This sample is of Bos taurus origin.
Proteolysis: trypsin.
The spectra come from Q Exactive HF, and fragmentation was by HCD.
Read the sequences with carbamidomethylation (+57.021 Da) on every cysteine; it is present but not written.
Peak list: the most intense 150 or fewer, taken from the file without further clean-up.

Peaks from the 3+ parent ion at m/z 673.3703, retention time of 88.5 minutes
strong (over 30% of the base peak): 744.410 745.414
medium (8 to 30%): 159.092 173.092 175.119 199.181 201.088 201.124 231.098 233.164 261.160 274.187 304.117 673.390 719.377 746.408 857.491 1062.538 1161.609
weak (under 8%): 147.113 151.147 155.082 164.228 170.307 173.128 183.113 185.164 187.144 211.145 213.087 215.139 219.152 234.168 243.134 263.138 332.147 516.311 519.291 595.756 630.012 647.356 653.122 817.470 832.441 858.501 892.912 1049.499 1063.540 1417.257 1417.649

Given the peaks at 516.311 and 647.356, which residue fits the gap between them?
The residue mass of methionine (M) is 131.040, which matches the gap of 131.045.

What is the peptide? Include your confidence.
FSKQEVITEVIPMLEVR (near certain, 99%)

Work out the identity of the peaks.
y6	744.410
y6 13C	745.414
b9	1062.538
y2	274.187
int. TE	231.098
y1	175.119
b10	1161.609
y7	857.491
b6	719.377
y7 13C	858.501
y4	516.311
int. IT	215.139
y5	647.356
int. LE	243.134
b9 13C	1063.540
int. IP	211.145
int. IT-CO	187.144
b7	832.441
int. TE-H2O	213.087